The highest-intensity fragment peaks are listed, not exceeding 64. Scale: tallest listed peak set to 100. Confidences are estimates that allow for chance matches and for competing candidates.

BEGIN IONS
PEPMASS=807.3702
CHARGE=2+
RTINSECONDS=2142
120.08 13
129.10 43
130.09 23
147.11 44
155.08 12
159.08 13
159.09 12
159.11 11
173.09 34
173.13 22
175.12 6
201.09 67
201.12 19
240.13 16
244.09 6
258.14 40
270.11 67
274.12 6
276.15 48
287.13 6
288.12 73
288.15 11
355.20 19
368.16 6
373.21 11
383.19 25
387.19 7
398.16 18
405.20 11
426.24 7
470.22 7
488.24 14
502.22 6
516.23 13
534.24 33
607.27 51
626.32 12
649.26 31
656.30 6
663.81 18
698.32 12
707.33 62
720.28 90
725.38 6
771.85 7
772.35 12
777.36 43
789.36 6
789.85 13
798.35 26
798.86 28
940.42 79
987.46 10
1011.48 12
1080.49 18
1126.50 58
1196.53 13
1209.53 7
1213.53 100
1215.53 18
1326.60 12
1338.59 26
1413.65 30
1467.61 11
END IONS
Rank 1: AESLSWYKDEEEK
Est. probability: 99%
Lower-ranked matches: nothing close
PTMs: none
Calculated mass: 1612.7257 Da
Precursor error: +0.1 ppm
Matched intensity: 78%
Bond coverage: 12 of 12
Organism: Homo sapiens
Order taken from the database: none
Matched peaks: y1 at 147.11, y2 at 276.15, y3 at 405.20, y4 at 534.24, y5 at 649.26, y6 at 777.36, y7 at 940.42, y8 at 1126.50, y9 at 1213.53, y9 2+ at 607.27, y10 at 1326.60, y10 2+ at 663.81, y11 at 1413.65, y11 2+ at 707.33, y12 2+ at 771.85, b2 at 201.09, b3 at 288.12, b5 at 488.24, b9 at 1080.49, b10 at 1209.53, b11 at 1338.59, b12 at 1467.61, y1-H2O at 129.10, y1-NH3 at 130.09, y2-H2O at 258.14, y3-H2O at 387.19, y4-H2O at 516.23, y11-H2O 2+ at 698.32, b3-H2O at 270.11, b4-H2O at 383.19, b5-H2O at 470.22, b6-H2O at 656.30, a2 at 173.09, precursor-NH3 2+ at 798.86, int(SL-CO) at 173.13, int(SL) at 201.12, int(SW) at 274.12, int(SLS) at 288.15, imm(W) at 159.09, y12 2+ M+1 at 772.35

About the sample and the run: The specimen is from Homo sapiens. Experimental condition: strain: K562; treatment: none (nuclear proteome); extract: nuclear extract, FASP digest; method: label-free, SAX fractionation; fraction: SAX pH 3. Method used for fragmentation: HCD.